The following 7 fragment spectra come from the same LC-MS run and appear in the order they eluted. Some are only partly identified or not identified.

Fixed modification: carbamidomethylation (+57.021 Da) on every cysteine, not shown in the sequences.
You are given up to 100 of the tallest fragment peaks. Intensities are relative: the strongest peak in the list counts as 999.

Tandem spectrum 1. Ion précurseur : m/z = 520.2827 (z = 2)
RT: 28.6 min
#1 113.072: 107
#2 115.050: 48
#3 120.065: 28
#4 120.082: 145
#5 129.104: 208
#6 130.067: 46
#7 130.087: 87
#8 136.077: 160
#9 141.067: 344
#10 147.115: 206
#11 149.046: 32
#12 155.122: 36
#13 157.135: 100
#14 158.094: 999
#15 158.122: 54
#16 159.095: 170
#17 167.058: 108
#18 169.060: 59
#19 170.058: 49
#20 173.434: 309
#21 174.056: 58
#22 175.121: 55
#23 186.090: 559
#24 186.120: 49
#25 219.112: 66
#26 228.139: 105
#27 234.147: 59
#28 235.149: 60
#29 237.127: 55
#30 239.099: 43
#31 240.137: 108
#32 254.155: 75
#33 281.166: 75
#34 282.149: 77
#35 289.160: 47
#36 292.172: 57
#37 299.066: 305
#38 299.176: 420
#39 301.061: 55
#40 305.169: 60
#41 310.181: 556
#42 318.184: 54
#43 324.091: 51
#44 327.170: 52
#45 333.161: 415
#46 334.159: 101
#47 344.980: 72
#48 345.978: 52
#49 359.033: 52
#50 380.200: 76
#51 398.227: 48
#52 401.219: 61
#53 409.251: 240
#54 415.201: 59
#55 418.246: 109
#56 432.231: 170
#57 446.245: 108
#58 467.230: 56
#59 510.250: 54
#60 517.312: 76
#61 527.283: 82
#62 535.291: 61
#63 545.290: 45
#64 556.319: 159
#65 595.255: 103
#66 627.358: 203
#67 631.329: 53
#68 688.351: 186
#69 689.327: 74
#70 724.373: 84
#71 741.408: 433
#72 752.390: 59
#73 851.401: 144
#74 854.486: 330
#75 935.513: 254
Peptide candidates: {"NALNAFVYK": "high, 99%"}
Precursor mass error: +1.0 ppm
From protein: TolC family protein (HMPREF0397_1344, D5RDQ9)
Protein positions: 424-432
Order not shown by the fragments: N1-A2
Peaks accounted for: imm(F) (120.082), y1-H2O (129.104), y1-NH3 (130.087), imm(Y) (136.077), y1 (147.115), a2 (158.094), b2-NH3 (169.060), b2 (186.090), internal-LN (228.139), b3-H2O (281.166), b3-NH3 (282.149), b3 (299.176), y2 (310.181), internal-AFV (318.184), internal-NAF (333.161), y3 (409.251), internal-NAFV (432.231), internal-LNAF (446.245), b5-NH3 (467.230), y4 (556.319), y5 (627.358), b6 (631.329), y6-NH3 (724.373), y6 (741.408), y7 (854.486)

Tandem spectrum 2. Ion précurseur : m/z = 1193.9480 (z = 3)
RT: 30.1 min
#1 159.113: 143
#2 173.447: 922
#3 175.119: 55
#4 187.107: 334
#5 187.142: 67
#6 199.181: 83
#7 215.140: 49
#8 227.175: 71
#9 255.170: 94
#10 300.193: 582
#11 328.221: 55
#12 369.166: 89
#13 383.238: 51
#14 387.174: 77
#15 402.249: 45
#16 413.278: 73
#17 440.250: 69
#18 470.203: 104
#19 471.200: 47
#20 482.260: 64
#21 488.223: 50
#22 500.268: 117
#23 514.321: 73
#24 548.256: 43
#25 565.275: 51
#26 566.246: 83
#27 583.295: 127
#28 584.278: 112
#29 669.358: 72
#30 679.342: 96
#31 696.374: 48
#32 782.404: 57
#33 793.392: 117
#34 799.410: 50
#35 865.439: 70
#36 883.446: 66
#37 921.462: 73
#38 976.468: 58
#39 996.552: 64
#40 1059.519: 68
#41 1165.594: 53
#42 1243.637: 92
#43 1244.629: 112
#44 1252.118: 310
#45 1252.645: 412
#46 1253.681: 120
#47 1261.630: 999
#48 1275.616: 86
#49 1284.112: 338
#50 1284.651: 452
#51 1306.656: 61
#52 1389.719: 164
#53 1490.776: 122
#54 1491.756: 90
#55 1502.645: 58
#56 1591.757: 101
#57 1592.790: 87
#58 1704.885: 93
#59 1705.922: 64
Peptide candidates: {"SVIITGNNTIPTSTIM(ox)SELTTKPGSVQNYNNLR": "fairly high, 90%"}
Precursor mass error: -0.8 ppm
From protein: Outer membrane protein, OMP85 family (HMPREF0397_1768, D5REY3)
Protein positions: 200-232
Order not shown by the fragments: S1-V2, G6-E18, L19-T20, P23-V26, Y29-N30, N31-L32
Peaks accounted for: a2 (159.113), y1 (175.119), b2 (187.107), b3 (300.193), internal-IIT (328.221), y3 (402.249), b4 (413.278), internal-PTSTI (500.268), b5 (514.321), y5 (679.342), b8-NH3 (782.404), y6 (793.392), b9-NH3 (883.446), y7 (921.462), b10-NH3 (996.552), y11-H2O (1243.637), y11 (1261.630), y23-NH3^2 (1275.616), y12 (1389.719), y13 (1490.776), y15 (1704.885)

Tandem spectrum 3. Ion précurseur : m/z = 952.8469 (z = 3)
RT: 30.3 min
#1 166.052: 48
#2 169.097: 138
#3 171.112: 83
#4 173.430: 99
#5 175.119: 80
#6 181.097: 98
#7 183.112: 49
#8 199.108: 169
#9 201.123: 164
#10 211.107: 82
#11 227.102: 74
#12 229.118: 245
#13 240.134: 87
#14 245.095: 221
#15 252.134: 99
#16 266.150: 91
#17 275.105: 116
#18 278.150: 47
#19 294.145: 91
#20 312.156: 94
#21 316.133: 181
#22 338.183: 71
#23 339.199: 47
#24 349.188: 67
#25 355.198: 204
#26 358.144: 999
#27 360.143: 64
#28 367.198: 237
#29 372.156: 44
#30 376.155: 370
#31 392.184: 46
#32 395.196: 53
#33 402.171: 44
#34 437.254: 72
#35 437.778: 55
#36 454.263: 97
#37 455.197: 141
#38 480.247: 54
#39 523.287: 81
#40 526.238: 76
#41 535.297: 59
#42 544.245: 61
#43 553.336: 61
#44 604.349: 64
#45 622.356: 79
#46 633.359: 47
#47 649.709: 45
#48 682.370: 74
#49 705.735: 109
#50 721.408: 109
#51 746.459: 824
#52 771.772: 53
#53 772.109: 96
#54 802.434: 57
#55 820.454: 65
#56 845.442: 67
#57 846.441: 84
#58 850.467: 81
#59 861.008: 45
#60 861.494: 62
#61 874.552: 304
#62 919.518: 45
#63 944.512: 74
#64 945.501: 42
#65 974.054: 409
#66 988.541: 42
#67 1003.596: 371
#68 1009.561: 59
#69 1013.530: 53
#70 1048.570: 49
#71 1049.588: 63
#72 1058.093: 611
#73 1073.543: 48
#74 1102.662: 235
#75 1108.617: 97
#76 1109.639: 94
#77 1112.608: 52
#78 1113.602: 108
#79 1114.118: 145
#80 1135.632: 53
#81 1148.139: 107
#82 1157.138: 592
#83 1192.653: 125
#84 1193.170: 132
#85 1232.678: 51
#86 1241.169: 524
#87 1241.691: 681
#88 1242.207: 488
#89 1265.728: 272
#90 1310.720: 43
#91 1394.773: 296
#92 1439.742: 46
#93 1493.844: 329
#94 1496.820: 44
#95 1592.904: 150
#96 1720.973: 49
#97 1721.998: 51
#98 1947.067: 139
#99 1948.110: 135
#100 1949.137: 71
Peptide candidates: {"EVM(ox)PAPTPAPEKVVEYVEKPVIVYR": "high, 99%"}
Precursor mass error: +1.6 ppm
From protein: Major outer membrane protein (HMPREF0397_1003, D5RCR8)
Protein positions: 22-46
Order not shown by the fragments: E1-V2, P10-E11, P20-I22
Peaks accounted for: internal-PA (169.097), internal-PT-CO (171.112), y1 (175.119), internal-PT-H2O (181.097), internal-PT (199.108), a2 (201.123), b2-H2O (211.107), internal-PE (227.102), b2 (229.118), internal-M(ox)P (245.095), internal-PAP (266.150), b3-CH4SO (312.156), internal-M(ox)PA (316.133), y2 (338.183), internal-PEK (355.198), b3-H2O (358.144), internal-PAPT (367.198), b3 (376.155), internal-VEY (392.184), y3 (437.254), y7^2 (437.778), internal-PEKV (454.263), b4-H2O (455.197), b5-CH4SO (480.247), internal-PAPEK (523.287), b5-H2O (526.238), b5 (544.245), internal-PEKVV (553.336), internal-PAPEKV (622.356), y10^2 (633.359), y6 (746.459), b9-CH4SO (846.441), y14^2 (861.008), y7 (874.552), y16^2 (974.054), y8 (1003.596), y17^2 (1009.561), y18-NH3^2 (1049.588), y18^2 (1058.093), y9 (1102.662), y19^2 (1108.617), y20-H2O^2 (1148.139), y20^2 (1157.138), y21^2 (1192.653), y22-NH3^2 (1232.678), y22^2 (1241.169), y10 (1265.728), y11 (1394.773), y12 (1493.844), y13 (1592.904), y14 (1720.973), y16 (1947.067)

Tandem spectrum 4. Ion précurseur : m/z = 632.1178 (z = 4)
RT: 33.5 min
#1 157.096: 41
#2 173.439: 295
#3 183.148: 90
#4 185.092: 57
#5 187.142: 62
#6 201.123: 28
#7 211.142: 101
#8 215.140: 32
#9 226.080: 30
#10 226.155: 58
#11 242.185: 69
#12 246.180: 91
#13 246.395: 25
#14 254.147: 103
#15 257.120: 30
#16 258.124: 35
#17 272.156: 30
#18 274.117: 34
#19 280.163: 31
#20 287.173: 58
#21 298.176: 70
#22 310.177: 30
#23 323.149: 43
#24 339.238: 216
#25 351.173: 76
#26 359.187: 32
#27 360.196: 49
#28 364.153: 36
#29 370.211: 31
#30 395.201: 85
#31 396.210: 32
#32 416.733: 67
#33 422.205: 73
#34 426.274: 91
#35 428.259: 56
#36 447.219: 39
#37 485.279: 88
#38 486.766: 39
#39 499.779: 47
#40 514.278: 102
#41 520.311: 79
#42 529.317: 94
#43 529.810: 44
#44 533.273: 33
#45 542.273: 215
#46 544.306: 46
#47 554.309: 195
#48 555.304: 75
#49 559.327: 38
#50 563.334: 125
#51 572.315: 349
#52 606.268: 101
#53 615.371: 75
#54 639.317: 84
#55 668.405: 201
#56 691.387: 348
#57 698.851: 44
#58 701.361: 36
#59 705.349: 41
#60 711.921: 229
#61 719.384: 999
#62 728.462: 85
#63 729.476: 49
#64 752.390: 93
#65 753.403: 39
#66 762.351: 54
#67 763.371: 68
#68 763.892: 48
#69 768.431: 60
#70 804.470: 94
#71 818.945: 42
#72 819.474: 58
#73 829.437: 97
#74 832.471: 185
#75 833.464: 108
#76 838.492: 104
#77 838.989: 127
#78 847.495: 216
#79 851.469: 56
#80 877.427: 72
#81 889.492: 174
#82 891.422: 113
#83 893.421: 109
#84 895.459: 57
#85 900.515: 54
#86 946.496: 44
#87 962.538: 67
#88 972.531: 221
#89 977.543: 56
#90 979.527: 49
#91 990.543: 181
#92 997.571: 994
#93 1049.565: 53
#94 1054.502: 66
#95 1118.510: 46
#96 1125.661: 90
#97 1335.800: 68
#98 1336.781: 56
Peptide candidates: {"RSAIGSFLGTLSPLKPGDLGAQIVK": "high, 99%"}
Precursor mass error: +1.7 ppm
From protein: Acetyl-CoA C-acetyltransferase (atoB, D5RE94)
Protein positions: 11-35
Order not shown by the fragments: R1-I4, P13-L14, G17-D18, G20-I23, V24-K25
Peaks accounted for: internal-SP-CO (157.096), internal-PL-CO (183.148), internal-SP (185.092), internal-TL-CO (187.142), internal-LS (201.123), internal-PL (211.142), internal-TL (215.140), internal-KP (226.155), internal-LK (242.185), y2 (246.180), internal-LSP-H2O (280.163), internal-LSP (298.176), internal-PLK (339.238), b7^2 (360.196), internal-LGAQ (370.211), b8^2 (416.733), internal-SPLK (426.274), b4 (428.259), b5 (485.279), b10-H2O^2 (486.766), b6-H2O (554.309), y11^2 (563.334), b6 (572.315), y6 (615.371), y13^2 (668.405), a7 (691.387), b7-H2O (701.361), y14^2 (711.921), b7 (719.384), y7 (728.462), b16-H2O^2 (804.470), b8 (832.471), b17-NH3^2 (833.464), y17-H2O^2 (838.492), y17-NH3^2 (838.989), y17^2 (847.495), b9 (889.492), y9 (900.515), a10 (962.538), b10-H2O (972.531), b10 (990.543), y10 (997.571), y11 (1125.661), y13 (1335.800)

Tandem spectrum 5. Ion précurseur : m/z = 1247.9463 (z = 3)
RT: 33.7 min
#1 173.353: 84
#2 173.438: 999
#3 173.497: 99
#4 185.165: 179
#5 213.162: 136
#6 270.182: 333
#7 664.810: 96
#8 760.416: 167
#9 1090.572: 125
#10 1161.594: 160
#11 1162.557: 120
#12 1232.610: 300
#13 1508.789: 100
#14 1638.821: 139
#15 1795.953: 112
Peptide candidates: {"VIGVGGGGGNAINDM(ox)LYSGVTGVEYIAANTDKQDLEK": "low, 60%", "other": "low, 40%"}
Peaks accounted for: a2 (185.165), b2 (213.162), b3 (270.182), y6 (760.416), y10 (1161.594), y11 (1232.610), y13 (1508.789)

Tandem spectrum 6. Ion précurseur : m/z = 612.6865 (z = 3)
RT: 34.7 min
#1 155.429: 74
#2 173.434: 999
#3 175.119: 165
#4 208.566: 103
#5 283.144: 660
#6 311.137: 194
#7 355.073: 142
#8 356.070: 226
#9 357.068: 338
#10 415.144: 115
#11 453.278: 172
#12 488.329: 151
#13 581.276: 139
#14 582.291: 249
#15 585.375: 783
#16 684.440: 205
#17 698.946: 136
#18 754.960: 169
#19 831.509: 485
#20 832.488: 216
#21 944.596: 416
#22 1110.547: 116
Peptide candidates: {"FYEPINKIFVPSLLR": "high, 99%"}
Precursor mass error: +1.7 ppm
From protein: Glycosyltransferase, group 1 family protein (HMPREF0397_1952, D5RFG7)
Protein positions: 278-292
Order not shown by the fragments: F1-Y2, P4-K7, P11-L14
Peaks accounted for: y1 (175.119), a2 (283.144), b2 (311.137), y5 (585.375), y6 (684.440), y12^2 (698.946), y13-NH3^2 (754.960), y7 (831.509), y8 (944.596)

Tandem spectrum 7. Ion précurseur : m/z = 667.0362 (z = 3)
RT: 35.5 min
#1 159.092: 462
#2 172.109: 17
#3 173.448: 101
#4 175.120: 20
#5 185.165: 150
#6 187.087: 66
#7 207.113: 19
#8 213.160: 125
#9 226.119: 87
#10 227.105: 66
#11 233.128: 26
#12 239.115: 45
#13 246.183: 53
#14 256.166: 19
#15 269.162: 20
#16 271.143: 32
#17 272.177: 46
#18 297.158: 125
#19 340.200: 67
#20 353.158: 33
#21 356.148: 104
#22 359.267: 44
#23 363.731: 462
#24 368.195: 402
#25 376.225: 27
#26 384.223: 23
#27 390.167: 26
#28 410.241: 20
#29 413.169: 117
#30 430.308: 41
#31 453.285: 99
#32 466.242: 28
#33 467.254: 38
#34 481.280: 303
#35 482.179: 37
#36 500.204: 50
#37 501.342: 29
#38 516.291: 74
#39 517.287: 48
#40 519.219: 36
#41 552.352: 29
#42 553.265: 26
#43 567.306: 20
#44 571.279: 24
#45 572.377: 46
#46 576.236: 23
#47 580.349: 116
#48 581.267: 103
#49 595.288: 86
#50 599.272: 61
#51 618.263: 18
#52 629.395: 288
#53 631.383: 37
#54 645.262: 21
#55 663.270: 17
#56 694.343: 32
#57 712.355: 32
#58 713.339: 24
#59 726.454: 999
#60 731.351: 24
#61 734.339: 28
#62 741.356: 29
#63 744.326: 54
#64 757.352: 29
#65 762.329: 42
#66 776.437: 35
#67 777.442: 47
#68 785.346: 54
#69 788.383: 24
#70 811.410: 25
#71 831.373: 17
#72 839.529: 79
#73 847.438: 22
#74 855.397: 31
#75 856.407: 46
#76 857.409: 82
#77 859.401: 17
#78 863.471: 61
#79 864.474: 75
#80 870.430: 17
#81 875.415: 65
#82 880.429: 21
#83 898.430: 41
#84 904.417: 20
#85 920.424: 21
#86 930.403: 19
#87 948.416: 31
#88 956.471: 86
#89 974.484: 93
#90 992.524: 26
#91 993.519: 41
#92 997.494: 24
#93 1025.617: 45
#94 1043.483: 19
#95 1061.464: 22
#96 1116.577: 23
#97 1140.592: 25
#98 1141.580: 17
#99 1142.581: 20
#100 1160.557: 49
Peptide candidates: {"LVYPEEGSVWLPGAAAIVK": "high, 99%"}
Precursor mass error: +2.1 ppm
From protein: ABC transporter, solute-binding protein (HMPREF0397_0709, D5RBX4)
Protein positions: 258-276
Order not shown by the fragments: L1-V2, P4-E6, V18-K19
Peaks accounted for: imm(W) (159.092), a2 (185.165), b2 (213.160), internal-PGA (226.119), internal-PE (227.105), y2 (246.183), internal-AAI (256.166), internal-GAAA (271.143), internal-PGAA (297.158), internal-PEE (356.148), y3 (359.267), y8^2 (363.731), internal-PGAAA (368.195), b3 (376.225), internal-YPE (390.167), internal-PEEG (413.169), y4 (430.308), internal-PGAAAI (481.280), y5 (501.342), y6 (572.377), internal-PEEGSV (599.272), y7 (629.395), y8 (726.454), b6 (731.351), b7 (788.383), y9 (839.529), b8-H2O (857.409), b8 (875.415), b9-H2O (956.471), b9 (974.484), y10 (1025.617), b10 (1160.557)

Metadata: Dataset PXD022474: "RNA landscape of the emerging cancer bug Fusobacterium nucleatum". Species of origin: Fusobacterium nucleatum subsp. nucleatum ATCC 23726. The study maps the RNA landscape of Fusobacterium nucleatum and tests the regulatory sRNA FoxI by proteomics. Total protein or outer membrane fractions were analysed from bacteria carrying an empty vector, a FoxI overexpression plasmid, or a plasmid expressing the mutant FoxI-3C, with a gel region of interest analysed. The sample: strain: ATCC 23726. Proteolytic enzyme: trypsin. Spectra were recorded on Orbitrap Fusion using HCD fragmentation.